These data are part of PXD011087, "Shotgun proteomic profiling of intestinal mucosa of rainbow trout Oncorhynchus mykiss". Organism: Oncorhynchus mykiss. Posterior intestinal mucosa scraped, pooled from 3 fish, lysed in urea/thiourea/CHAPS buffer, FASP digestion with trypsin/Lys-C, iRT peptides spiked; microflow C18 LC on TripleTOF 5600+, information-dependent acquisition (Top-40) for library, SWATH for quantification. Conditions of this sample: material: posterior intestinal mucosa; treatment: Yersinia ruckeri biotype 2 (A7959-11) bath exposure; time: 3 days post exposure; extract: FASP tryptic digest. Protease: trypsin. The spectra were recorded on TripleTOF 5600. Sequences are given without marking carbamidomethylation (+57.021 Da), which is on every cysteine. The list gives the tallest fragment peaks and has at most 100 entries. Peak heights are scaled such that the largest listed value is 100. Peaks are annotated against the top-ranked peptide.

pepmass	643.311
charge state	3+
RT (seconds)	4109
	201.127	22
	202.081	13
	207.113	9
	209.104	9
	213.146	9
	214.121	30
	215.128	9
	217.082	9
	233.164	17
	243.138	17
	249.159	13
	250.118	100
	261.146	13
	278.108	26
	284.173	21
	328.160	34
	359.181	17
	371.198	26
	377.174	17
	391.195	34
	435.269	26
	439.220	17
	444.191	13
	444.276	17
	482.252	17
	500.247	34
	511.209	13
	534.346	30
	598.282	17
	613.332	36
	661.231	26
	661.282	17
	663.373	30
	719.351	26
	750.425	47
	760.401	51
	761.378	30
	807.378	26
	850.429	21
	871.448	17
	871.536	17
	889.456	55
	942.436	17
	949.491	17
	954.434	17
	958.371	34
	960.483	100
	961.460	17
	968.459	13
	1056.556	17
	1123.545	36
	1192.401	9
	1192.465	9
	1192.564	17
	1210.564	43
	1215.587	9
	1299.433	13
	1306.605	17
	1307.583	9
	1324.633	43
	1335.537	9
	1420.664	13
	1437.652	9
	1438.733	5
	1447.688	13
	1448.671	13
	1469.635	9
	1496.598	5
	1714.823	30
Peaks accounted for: [(284.17, "y2"), (371.20, "y3"), (500.25, "y4"), (613.33, "y5"), (760.40, "y6"), (889.46, "y7"), (960.48, "y8"), (1123.55, "y9"), (1210.56, "y10"), (1324.63, "y11"), (719.35, "y12²⁺"), (1714.82, "y14"), (214.12, "b2"), (328.16, "b3"), (968.46, "b8"), (871.45, "y7-H2O"), (1192.56, "y10-H2O"), (1306.61, "y11-H2O"), (1307.58, "y11-NH3"), (1420.66, "y12-NH3"), (202.08, "internal-NS"), (217.08, "internal-ES")]
Likeliest peptide: NVNYINSYAEFIESHK - 0.99
Chemical formula: C87H126N22O28; Monoisotopic mass: 1926.9112 Da; Explained intensity: 43%; Measured neutral mass: 1926.911 Da